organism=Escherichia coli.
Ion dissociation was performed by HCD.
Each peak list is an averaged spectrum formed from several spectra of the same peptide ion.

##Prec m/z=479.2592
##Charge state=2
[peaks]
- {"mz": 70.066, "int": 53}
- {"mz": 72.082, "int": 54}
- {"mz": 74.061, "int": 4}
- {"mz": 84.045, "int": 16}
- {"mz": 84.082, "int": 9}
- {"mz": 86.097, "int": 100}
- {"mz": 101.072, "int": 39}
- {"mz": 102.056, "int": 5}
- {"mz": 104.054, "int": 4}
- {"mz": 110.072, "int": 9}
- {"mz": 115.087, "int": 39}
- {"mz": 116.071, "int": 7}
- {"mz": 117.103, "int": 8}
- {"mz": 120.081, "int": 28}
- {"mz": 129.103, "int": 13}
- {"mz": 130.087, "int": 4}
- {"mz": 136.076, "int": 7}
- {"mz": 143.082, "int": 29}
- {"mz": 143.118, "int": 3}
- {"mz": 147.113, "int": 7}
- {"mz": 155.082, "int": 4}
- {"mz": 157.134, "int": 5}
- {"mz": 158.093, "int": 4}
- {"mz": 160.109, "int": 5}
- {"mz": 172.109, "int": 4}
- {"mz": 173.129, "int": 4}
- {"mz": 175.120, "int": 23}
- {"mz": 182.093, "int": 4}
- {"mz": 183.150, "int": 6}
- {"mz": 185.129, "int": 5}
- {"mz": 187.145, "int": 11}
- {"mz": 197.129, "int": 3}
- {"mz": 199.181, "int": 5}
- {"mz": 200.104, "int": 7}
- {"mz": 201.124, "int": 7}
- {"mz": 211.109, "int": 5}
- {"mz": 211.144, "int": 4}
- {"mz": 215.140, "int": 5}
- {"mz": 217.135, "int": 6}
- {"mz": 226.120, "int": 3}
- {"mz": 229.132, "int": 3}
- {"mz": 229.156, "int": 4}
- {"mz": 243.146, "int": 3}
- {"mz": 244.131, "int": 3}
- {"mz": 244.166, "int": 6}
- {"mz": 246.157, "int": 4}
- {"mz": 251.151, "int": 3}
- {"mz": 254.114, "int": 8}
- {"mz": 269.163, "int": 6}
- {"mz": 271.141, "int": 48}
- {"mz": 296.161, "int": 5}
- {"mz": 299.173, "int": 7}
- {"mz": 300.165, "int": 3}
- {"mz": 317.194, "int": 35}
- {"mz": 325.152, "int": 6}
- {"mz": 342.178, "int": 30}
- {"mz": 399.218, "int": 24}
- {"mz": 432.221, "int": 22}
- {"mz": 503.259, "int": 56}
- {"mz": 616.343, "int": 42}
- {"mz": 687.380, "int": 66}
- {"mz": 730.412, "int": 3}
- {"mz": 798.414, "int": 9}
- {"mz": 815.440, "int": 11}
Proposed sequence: [+43.0058]-VQALADAAR
Certainty: very strong, 99%
PTMs: carbamylation on the N-terminus
Molecular formula: C39H68N14O14
Share of listed intensity explained: 72%
Source protein: Large ribosomal subunit protein uL18 (rplR, P0C018)
Residues: 103-111
Assignments:
- imm V, 72.082
- imm Q-NH3, 84.045
- imm L/I, 86.097
- imm Q, 101.072
- a1, 115.087
- b1, 143.082
- internal-AL-CO, 157.134
- y1-NH3, 158.093
- internal-QA-CO, 172.109
- y1, 175.120
- internal-AL, 185.129
- internal-QA, 200.104
- y2-NH3, 229.132
- a2, 243.146
- y2, 246.157
- b2-NH3, 254.114
- b2, 271.141
- y3-NH3, 300.165
- y3, 317.194
- b3-NH3, 325.152
- b3, 342.178
- y8-H2O++, 399.218
- y4, 432.221
- y5, 503.259
- y6, 616.343
- y7, 687.380
- y8-NH3, 798.414
- y8, 815.440